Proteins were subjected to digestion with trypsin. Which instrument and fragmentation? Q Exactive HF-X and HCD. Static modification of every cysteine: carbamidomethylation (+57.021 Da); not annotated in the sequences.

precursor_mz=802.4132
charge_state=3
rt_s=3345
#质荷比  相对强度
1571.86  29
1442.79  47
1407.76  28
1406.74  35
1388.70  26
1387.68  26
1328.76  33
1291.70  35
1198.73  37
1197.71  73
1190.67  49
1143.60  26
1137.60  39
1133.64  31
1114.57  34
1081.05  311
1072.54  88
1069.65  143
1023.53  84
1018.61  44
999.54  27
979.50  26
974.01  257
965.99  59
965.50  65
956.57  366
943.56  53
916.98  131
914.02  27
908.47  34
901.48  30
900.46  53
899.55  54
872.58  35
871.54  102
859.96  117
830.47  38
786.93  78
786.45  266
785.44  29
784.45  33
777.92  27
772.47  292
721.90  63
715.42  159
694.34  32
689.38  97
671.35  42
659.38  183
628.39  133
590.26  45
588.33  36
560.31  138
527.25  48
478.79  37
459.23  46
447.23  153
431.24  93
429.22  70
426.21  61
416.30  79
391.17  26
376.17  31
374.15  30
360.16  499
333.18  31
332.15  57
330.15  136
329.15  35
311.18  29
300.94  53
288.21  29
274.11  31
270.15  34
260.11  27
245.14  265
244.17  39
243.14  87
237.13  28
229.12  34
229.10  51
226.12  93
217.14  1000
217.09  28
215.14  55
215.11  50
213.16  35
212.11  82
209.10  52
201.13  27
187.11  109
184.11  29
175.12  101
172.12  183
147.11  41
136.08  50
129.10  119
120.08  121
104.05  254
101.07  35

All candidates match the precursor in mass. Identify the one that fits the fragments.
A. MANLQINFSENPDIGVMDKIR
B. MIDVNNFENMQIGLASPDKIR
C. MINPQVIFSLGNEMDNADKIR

B fits best. Ion matches (b and y): 6 for A, 21 for B and 6 for C.

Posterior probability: 99%
Ion assignments: immonium Q (101.07) | immonium M (104.05) | immonium F (120.08) | y1 (175.12) | internal-DV-CO (187.11) | internal-ID-CO (201.13) | internal-DV (215.11) | a2 (217.14) | internal-NN (229.10) | internal-ID (229.12) | b2 (245.14) | internal-MQ (260.11) | y2 (288.21) | internal-DVN (329.15) | b3 (360.16) | internal-NMQ (374.15) | internal-NNF (376.17) | internal-NFE (391.17) | y3 (416.30) | a4 (431.24) | b4 (459.23) | y9^2 (478.79) | y5 (628.39) | y6 (715.42) | y13^2 (721.90) | y15^2 (859.96) | y8 (899.55) | y16-NH3^2 (908.47) | y16^2 (916.98) | y9 (956.57) | y17-NH3^2 (965.50) | y17^2 (974.01) | y18^2 (1023.53) | y10 (1069.65) | y19-NH3^2 (1072.54) | y19^2 (1081.05) | y20^2 (1137.60) | y11 (1197.71) | y12 (1328.76) | y13 (1442.79)
Further peaks fit a co-eluting peptide: NKPTFTPNVDTGDFVIVINADK/3 at m/z 802.43, with y1 (147.11) | y3 (333.18) | y4 (447.23) | y5 (560.31) | y6 (659.38) | b6 (689.38) | y7 (772.47) | y8 (871.54) | b9 (999.54) | y9 (1018.61) | b10 (1114.57) | y10 (1133.64) | y12 (1291.70) | b13 (1387.68) | y13 (1406.74)